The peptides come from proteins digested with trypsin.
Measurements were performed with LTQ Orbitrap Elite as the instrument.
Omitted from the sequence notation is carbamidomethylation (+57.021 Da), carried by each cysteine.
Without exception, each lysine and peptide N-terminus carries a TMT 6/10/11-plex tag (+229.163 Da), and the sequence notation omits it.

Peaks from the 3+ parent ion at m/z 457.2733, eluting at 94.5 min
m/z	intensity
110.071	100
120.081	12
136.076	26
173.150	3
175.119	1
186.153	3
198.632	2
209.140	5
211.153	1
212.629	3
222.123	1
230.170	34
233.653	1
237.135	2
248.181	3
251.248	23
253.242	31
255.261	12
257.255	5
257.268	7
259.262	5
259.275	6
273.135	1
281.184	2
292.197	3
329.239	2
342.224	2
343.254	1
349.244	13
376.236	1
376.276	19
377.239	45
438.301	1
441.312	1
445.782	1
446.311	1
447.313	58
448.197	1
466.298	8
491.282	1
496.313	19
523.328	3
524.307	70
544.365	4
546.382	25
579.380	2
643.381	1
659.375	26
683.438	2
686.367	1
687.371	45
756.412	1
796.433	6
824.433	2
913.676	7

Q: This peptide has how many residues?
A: Length: 7 residues.

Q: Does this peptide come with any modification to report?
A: No.

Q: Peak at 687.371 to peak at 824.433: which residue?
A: The gap equals 137.062 and corresponds to histidine (H), which has a residue mass of 137.059.

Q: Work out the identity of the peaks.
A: imm(H) (110.071) | imm(F) (120.081) | imm(Y) (136.076) | int. HV-CO (209.140) | tag ion (230.170) | int. HV (237.135) | y4 2+ (342.224) | a1 (349.244) | y1 (376.276) | b1 (377.239) | y2 (447.313) | int. FYH (448.197) | a2 (496.313) | b2 (524.307) | y3 (546.382) | a3 (659.375) | y4 (683.438) | b3 (687.371) | a4 (796.433) | b4 (824.433)

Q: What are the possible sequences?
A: FFYHVAK
How sure: firm